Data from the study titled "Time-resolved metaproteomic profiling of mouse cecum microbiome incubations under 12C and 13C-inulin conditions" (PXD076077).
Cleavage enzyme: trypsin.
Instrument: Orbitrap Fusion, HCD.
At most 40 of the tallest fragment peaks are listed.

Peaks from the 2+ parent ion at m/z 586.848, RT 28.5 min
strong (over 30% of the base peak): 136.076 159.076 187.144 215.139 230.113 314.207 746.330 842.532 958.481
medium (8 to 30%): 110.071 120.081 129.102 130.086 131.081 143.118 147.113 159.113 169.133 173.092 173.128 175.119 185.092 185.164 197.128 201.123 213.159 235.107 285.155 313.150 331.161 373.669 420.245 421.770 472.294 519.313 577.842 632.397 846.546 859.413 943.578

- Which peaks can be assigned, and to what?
  147.113  y1 +K
420.245  y4 +TAT
519.313  y5 +V
632.397  y6 +L
842.532  y8 +PL
421.770  y8++
943.578  y9 +T
472.294  y9++
159.076  b2 +TG
230.113  b3 +A
331.161  b4 +T
129.102  y1-H2O
130.086  y1-NH3
313.150  b4-H2O
131.081  a2
577.842  p-H2O++
314.207  internal LVT

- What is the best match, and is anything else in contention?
  1) TGATPLLVTATK (99%)

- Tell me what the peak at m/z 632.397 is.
  m/z 632.397 is y6: the last 6 residues (LVTATK), charge 1+.